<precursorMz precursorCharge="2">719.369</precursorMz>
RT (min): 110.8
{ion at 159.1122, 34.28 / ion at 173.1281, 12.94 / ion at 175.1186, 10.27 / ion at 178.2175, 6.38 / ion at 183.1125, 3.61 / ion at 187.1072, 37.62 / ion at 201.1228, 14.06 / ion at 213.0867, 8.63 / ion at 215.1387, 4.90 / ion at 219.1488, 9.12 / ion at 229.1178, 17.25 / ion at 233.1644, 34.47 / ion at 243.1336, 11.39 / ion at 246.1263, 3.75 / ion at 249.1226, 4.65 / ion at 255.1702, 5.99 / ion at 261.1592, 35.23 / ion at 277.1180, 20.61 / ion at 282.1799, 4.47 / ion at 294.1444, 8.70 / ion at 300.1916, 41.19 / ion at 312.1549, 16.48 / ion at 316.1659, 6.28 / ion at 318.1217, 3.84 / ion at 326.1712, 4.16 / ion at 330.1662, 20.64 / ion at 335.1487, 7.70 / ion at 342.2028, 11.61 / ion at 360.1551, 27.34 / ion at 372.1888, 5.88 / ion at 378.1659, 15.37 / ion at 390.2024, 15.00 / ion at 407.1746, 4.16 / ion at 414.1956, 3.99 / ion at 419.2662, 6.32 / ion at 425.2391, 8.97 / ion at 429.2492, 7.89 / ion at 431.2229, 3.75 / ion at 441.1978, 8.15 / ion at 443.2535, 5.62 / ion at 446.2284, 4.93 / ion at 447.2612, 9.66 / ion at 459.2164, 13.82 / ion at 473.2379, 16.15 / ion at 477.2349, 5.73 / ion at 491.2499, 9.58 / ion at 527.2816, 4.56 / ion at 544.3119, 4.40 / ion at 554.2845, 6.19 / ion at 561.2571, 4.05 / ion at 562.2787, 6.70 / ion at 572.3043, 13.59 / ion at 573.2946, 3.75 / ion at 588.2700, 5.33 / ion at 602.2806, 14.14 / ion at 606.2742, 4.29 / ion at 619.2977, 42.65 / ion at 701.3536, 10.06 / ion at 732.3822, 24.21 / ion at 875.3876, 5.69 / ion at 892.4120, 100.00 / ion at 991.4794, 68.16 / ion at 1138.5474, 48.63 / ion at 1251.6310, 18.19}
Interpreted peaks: 159.11 is a2 | 175.12 is y1 | 187.11 is b2 | 233.16 is internal LF-28 | 261.16 is internal LF | 282.18 is b3-18 | 300.19 is b3 | 318.12 is y2-17 | 335.15 is y2 | 407.17 is internal FVC[+57.0215] | 419.27 is a4 | 429.25 is b4-18 | 447.26 is b4 | 562.28 is y4 | 619.30 is y5 | 732.38 is y6 | 875.39 is y7-17 | 892.41 is y7 | 991.48 is y8 | 1138.55 is y9 | 1251.63 is y10
Putative peptide: SVLFVC[+57.0215]LGNIC[+57.0215]R
Confidence in the match: 99%
Competing matches: n/a
PTMs: carbamidomethylation on C6 and carbamidomethylation on C11; Elemental formula: C62H104N18O17S2; Cleavages seen: 9 of 11; Protein match: Low molecular weight phosphotyrosine protein phosphatase (ACP1, P24666); Protein positions: 8-19

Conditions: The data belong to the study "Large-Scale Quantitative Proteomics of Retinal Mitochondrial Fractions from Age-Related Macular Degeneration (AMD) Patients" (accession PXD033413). The analysed material came from Homo sapiens. Conditions of this sample: material: retinal pigment epithelium, organelle-enriched fraction; clinical group: no AMD (Minnesota Grading System stage 1). Cleavage enzyme: trypsin. The mass spectrometer used for acquisition was Orbitrap Fusion Lumos.